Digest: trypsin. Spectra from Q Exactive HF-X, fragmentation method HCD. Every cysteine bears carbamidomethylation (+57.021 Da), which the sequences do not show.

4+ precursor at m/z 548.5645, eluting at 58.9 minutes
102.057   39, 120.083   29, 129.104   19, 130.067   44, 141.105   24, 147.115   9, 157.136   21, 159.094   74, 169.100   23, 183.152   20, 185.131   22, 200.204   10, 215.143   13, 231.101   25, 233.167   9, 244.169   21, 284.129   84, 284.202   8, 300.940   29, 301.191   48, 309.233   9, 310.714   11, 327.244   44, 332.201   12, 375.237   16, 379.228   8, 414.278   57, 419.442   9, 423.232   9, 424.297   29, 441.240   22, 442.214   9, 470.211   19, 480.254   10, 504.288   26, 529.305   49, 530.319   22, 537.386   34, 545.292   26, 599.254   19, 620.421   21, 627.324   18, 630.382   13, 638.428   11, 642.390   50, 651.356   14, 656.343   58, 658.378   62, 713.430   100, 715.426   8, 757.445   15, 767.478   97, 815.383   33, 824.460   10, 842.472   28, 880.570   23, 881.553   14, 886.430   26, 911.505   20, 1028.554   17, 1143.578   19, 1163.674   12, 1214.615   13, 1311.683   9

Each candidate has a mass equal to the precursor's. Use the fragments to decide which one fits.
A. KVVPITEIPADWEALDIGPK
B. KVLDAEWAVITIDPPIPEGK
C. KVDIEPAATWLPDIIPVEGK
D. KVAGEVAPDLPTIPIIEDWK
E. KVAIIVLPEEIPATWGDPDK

Which one? A, KVVPITEIPADWEALDIGPK. Number of matched b and y ions: 19 for A, 1 for B, 4 for C, 1 for D and 1 for E.

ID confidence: 0.99
Labelled peaks: 713.430: y7, 767.478: b7, 284.129: internal PAD, 159.094: immonium W, 656.343: y12 2+, 414.278: y4, 642.390: y6, 529.305: y5, 301.191: y3, 327.244: b3, 102.057: immonium E, 537.386: b5, 424.297: b4, 842.472: y8, 231.101: internal TE, 141.105: internal PA-CO, 169.100: internal PA, 880.570: b8, 185.131: internal AL, 441.240: internal PITE, 244.169: y2, 620.421: b6-H2O, 157.136: internal AL-CO, 1143.578: y10, 129.104: y1-H2O, 599.254: internal PADWE, 470.211: internal PADW, 1028.554: y9, 375.237: b7-H2O 2+, 215.143: internal IT, 1214.615: y11, 1163.674: b11, 638.428: b6, 310.714: b6-H2O 2+, 824.460: y8-H2O, 309.233: b3-H2O, 147.115: y1, 1311.683: y12